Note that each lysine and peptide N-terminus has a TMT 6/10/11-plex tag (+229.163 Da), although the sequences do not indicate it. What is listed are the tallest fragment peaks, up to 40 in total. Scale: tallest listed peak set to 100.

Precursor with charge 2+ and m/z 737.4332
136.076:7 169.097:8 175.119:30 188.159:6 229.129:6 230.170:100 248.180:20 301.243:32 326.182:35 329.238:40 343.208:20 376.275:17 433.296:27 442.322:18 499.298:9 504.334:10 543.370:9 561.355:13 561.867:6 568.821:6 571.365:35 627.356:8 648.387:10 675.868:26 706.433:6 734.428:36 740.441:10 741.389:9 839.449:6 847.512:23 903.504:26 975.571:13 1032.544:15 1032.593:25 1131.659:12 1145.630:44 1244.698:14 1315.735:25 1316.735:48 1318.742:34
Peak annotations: y(1) +R = 175.119, y(3) +PA = 343.208, y(5) +GV = 499.298, y(6) +Q = 627.356, y(7) +L = 740.441, y(8) +Y = 903.504, y(9) +E = 1032.544, y(10) +L = 1145.630, b(1) +V = 329.238, b(2) +L = 442.322, b(3) +E = 571.365, b(4) +Y = 734.428, b(5) +L = 847.512, b(6) +Q = 975.571, b(7) +G = 1032.593, b(8) +V = 1131.659, y(2)-NH3 = 229.129, y(3)-NH3 = 326.182, a(1) = 301.243, a(3) = 543.370, a(4) = 706.433, PA internal = 169.097, Imm-Y = 136.076, intact tag = 230.170
Proposed sequence: VLEYLQGVPAR
Reliability: confident
Competing matches: none close
PTMs: only the fixed ones; Chemical formula: C65[13C]4H113N16[15N]O18; Theoretical neutral mass: 1472.8554 Da; Mass error: -2.4 ppm; Measured neutral mass: 1472.852 Da

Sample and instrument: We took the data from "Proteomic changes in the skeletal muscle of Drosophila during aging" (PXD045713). The sample derives from Drosophila melanogaster. Recorded for this sample: run type: fraction series; strain: w1118; material: thorax (skeletal muscle), male; mixed conditions: age 1 week and 8 weeks; fraction: 6. Cleaved with trypsin. Note that the data were acquired on Orbitrap Fusion with HCD fragmentation.